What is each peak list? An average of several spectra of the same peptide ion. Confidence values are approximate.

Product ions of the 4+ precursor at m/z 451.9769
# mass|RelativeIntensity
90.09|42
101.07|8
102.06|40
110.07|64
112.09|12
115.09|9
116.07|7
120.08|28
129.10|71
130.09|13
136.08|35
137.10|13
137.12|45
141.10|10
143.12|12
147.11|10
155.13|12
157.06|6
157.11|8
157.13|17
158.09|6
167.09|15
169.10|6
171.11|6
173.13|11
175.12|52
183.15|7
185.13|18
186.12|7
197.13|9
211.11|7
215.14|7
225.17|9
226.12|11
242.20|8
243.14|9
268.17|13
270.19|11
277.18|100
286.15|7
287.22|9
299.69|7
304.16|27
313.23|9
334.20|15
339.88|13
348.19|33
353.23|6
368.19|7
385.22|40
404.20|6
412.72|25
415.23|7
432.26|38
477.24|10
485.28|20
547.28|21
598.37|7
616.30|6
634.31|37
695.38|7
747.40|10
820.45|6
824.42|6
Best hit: RLDM(cam)LNEELSDKER
Est. probability: 70%
Lower-ranked matches: RLDMLNE(cam)ELSDKER (15%); RLDMLNEE(cam)LSDKER (10%)
Same sequence; the site is what is uncertain.
Explained peaks (top candidate):
102.06  imm. E
112.09  imm. R-17
157.11  y1-18
158.09  y1-17
175.12  y1
242.20  a2
270.19  b2
286.15  y2-18
304.16  y2
368.19  b3-17
385.22  b3
415.23  y3-17
432.26  y3
547.28  y4
616.30  y5-18
634.31  y5
747.40  y6

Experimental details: Organism of origin: Escherichia coli. The fragmentation method was HCD.